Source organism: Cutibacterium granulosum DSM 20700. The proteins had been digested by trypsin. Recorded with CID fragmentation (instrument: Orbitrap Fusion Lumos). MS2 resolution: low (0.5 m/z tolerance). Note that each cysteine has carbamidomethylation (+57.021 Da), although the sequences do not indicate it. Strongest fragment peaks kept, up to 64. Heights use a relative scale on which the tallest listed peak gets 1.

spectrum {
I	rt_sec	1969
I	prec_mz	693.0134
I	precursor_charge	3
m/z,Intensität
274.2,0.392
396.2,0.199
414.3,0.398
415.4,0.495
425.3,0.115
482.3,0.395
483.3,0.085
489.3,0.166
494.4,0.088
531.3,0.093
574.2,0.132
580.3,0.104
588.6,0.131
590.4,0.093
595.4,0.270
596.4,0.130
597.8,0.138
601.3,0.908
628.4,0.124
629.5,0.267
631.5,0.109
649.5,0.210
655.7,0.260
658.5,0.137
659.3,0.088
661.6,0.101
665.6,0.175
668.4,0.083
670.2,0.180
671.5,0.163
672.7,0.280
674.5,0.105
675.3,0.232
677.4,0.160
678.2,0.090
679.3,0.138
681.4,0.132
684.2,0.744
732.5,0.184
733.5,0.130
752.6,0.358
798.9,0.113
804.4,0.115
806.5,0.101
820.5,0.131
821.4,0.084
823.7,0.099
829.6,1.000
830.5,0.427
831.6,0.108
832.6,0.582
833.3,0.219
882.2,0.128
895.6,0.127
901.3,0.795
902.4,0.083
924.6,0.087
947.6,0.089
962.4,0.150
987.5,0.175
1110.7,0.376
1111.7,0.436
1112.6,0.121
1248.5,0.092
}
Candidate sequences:
1. IYHCGMTVQSAPHLGHIR, 0.99
Mass error: +1.8 ppm
Backbone bonds with an ion: 13 of 17
Residues the ladder does not order: G5-M6, T7-V8, S10-A11, I17-R18
Peak annotations:
mz,ion
396.2,b3-H2O
414.3,b3
415.4,y7++
425.3,y3
482.3,y4
483.3,y4 iso1
494.4,y9++
574.2,b4
580.3,b10-H2O++
595.4,y5
596.4,y5 iso1
601.3,y16+++
655.7,y17+++
658.5,y12++
732.5,y6
752.6,y14++
798.9,b14++
829.6,y7
830.5,y7 iso1
832.6,y15++
895.6,b16++
901.3,y16++
962.4,b8
987.5,y9
1248.5,b11